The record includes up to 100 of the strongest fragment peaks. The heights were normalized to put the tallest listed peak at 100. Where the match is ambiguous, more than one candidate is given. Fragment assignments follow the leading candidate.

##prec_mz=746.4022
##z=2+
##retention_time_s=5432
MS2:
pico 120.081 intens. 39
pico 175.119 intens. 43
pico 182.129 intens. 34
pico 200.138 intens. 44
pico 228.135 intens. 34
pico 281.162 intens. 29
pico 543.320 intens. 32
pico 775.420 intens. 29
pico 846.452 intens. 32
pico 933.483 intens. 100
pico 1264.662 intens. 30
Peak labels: y1+ = 175.119 | y5+ = 543.320 | y7+ = 775.420 | y8+ = 846.452 | y9+ = 933.483 | y12+ = 1264.662 | b2+ = 228.135 | b3-H2O+ = 281.162 | a2+ = 200.138 | immonium F = 120.081
Match: QVALFSATMPASIR (0.90)
Elemental formula: C66H110N18O19S
Matched intensity: 92%
Bonds covered: 6 of 13
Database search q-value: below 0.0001

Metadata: The analysed material came from Microbacterium sp. LEw-1055. Sample conditions: strain: Viu22. Protease used: trypsin. The peptides were measured on Q Exactive HF.